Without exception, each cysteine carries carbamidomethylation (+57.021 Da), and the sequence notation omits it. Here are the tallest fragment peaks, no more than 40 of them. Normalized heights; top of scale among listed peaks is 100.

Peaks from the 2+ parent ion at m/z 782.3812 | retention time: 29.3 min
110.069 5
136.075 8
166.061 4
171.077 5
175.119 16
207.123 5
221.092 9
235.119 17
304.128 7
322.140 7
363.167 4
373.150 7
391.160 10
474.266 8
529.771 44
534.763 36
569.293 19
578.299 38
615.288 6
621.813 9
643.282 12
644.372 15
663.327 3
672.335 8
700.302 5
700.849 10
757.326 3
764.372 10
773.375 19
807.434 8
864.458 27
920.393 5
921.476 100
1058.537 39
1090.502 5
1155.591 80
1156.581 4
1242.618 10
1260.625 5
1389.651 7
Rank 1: YGTSPHGGYGLGLER 99%
Monoisotopic mass: 1562.7478 Da; Error: +0.1 ppm; Intensity explained: 88%; Cleavages seen: 11 of 14; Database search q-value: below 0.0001; Protein: asparagine--tRNA ligase (SMACR_02218, A0A8S8ZUV0); Taxon: Sordaria macrospora; Observed mass: 1562.748 Da; Residues the ladder does not order: G10-L11, G12-E14
Marked peaks:
- 110.069: imm(H)
- 136.075: imm(Y)
- 175.119: y1+
- 207.123: int. PH-CO
- 221.092: b2+
- 235.119: int. PH
- 304.128: b3-H2O+
- 322.140: b3+
- 391.160: b4-H2O+
- 474.266: y4+
- 529.771: y10++
- 569.293: y11-H2O++
- 578.299: y11++
- 615.288: a6+
- 621.813: y12++
- 643.282: b6+
- 644.372: y6+
- 663.327: y13-H2O++
- 672.335: y13++
- 700.302: b7+
- 700.849: y14++
- 757.326: b8+
- 773.375: prec-H2O++
- 807.434: y7+
- 864.458: y8+
- 920.393: b9+
- 921.476: y9+
- 1058.537: y10+
- 1090.502: b11+
- 1155.591: y11+
- 1242.618: y12+
- 1389.651: b14+

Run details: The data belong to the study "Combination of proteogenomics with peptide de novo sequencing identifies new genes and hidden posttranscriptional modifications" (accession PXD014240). Sample: Sordaria macrospora. The sample: strain: R19027 (wild type); genotype: wild type; genome: PRJNA391581; material: mycelium; time: 7 days; medium: BMM liquid medium; method: trypsin digestion, pH 8. Proteins were digested with trypsin.